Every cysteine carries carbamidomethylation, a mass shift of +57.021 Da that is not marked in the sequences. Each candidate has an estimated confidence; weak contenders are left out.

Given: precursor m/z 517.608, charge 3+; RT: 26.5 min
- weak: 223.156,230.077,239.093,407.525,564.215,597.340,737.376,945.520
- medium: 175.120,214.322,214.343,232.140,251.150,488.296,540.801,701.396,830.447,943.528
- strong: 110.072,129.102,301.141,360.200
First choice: NDQLHLENVKQGR (99%)
Mods: none
Formula: C64H107N23O22
Cleavages seen: 10 of 12
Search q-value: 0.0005
Taxon: Dreissena polymorpha
Precursor neutral mass: 1549.802 Da
Assignments: 175.120 is y1, 232.140 is y2, 360.200 is y3, 488.296 is y4, 701.396 is y6, 830.447 is y7, 943.528 is y8, 540.801 is y9^2, 597.340 is y10^2, 230.077 is b2, 223.156 is internal LH-CO, 251.150 is internal LH, 110.072 is immonium H

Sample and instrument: This one is from Dreissena polymorpha. The peptides result from digestion with trypsin. The instrument in this experiment was Q Exactive HF.